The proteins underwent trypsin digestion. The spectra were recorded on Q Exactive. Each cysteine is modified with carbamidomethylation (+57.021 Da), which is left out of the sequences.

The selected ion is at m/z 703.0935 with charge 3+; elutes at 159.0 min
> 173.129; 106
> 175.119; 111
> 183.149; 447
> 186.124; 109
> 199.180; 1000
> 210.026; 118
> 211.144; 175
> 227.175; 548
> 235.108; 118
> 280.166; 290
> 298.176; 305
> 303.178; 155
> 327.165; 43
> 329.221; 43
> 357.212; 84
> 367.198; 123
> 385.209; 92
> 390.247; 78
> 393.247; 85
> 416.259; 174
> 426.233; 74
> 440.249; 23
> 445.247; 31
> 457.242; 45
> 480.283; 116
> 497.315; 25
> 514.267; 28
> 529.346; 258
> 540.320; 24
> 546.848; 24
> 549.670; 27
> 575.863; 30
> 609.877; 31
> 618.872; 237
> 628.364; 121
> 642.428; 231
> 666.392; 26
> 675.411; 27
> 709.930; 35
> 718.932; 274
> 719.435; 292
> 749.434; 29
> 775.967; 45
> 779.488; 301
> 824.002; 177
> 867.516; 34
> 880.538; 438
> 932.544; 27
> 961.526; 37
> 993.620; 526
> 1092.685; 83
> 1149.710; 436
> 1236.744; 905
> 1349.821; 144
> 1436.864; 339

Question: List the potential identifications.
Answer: LLFSPISISGVLTHLLLGAR, probability 99%

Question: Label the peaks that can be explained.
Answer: y1 (175.119); internal PI-28 (183.149); a2 (199.180); internal PI (211.144); b2 (227.175); internal FS (235.108); internal SPI-18 (280.166); internal SPI (298.176); y3 (303.178); internal ISGV (357.212); internal SPIS (385.209); y7(2+) (390.247); y4 (416.259); internal LFSP (445.247); y9(2+) (497.315); y5 (529.346); b5-18 (540.320); y10(2+) (546.848); y12-18(2+) (609.877); y12(2+) (618.872); y6 (642.428); y13(2+) (675.411); y14-18(2+) (709.930); y14(2+) (718.932); y14(2+) iso1 (719.435); y7 (779.488); y16(2+) (824.002); y17(2+) (867.516); y8 (880.538); y18-17(2+) (932.544); y9 (993.620); y10 (1092.685); y11 (1149.710); y12 (1236.744); y13 (1349.821); y14 (1436.864)

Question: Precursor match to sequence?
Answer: +1.0 ppm, based on a calculated m/z of 703.0928.